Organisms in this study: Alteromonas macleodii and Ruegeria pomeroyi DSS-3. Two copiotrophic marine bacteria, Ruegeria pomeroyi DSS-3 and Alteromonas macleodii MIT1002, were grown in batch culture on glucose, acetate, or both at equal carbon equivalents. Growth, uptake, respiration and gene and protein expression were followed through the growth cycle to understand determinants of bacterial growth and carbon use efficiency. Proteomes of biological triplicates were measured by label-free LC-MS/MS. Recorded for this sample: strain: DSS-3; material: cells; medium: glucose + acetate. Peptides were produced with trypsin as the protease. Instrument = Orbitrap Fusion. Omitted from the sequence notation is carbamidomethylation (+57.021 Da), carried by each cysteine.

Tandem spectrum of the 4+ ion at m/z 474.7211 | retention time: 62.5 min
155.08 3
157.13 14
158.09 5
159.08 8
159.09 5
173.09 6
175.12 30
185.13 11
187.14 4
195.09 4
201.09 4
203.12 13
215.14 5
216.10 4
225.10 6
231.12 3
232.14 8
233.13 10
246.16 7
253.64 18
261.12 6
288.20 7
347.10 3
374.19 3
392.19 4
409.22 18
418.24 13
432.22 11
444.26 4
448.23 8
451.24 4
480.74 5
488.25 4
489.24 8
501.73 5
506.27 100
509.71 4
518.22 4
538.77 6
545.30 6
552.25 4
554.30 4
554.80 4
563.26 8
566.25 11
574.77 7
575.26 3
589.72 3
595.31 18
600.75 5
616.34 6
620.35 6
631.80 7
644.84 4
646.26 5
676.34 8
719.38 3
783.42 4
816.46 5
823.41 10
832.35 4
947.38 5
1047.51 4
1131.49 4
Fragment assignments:
a2 157.13
y1-NH3 158.09
imm. W 159.09
y1 175.12
b2 185.13
internal HG 195.09
internal PY-CO 233.13
y2 246.16
y4 2+ 253.64
internal PY 261.12
internal GEC 347.10
y3-NH3 392.19
y3 409.22
y4-NH3 489.24
b10 2+ 501.73
y4 506.27
b11 2+ 566.25
b12 2+ 646.26
b11 1131.49
Candidate: IADGAHHGWGECVPYAR (confidence 0.99)
Chemical formula: C83H118N26O24S | Error: +1.1 ppm | Order taken from the database: I1-A2, D3-G10
Likely also present: SASQSHFIDLCR/3 at m/z 474.23, with b2 159.08, y3 448.23, y4 563.26, y5 676.34, y6 823.41, y8 1047.51